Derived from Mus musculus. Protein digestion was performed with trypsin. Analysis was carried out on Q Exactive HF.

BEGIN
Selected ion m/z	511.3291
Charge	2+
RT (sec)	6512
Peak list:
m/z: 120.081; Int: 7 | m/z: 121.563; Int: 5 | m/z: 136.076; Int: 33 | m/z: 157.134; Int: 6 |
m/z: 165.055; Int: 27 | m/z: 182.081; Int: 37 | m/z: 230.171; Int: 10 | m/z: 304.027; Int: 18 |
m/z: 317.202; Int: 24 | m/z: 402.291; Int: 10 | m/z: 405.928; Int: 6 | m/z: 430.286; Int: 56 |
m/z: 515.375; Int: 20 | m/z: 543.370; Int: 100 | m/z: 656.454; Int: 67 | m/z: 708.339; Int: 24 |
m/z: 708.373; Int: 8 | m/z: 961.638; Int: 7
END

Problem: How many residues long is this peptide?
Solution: Length: 7 residues.

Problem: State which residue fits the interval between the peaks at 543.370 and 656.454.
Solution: A difference of 113.084 is observed; it matches leucine or isoleucine (L/I), residue mass 113.084.

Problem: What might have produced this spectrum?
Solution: [+229.1629]-SLLLLAY [98%]

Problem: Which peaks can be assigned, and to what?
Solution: [(136.076, "immonium Y"), (182.081, "y1"), (230.171, "intact tag"), (317.202, "b1"), (402.291, "a2"), (430.286, "b2"), (515.375, "a3"), (543.370, "b3"), (656.454, "b4")]

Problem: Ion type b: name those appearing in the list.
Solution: b1, b2, b3 and b4.

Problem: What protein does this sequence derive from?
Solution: Clathrin interactor 1 (Clint1, Q99KN9), residues 90 to 96.

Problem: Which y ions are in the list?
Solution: y1.

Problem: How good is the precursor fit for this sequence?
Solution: By calculation the m/z is 511.3284, which means an error of +1.4 ppm.